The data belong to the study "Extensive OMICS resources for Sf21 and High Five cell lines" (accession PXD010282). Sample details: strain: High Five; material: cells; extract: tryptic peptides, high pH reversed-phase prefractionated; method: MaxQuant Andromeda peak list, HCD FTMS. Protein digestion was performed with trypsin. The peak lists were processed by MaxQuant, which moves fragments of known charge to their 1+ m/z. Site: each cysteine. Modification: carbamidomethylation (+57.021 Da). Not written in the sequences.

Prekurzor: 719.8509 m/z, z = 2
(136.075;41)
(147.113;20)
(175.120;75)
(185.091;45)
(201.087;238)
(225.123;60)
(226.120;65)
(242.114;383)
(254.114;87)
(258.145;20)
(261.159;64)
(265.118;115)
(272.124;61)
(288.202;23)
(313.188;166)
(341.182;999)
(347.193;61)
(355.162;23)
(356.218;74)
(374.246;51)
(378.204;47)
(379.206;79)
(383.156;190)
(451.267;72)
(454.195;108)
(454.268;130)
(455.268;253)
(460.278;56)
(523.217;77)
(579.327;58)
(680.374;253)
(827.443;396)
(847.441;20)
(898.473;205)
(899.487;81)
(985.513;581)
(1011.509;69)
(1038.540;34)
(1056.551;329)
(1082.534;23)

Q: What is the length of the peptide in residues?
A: Length: 13 residues.

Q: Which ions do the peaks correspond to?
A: 175.120 -> y1; 288.202 -> y2; 451.267 -> y3; 579.327 -> y4; 680.374 -> y5; 827.443 -> y6; 898.473 -> y7; 985.513 -> y8; 1056.551 -> y9; 254.114 -> b3; 383.156 -> b4; 454.195 -> b5; 1038.540 -> y9-H2O; 523.217 -> b6-H2O; 226.120 -> a3; 355.162 -> a4; 201.087 -> internal-AE; 272.124 -> internal-AAE; 136.075 -> Imm-Y

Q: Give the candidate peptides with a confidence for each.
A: (pyro)-QAAEASAFTQYLR (high, 99%)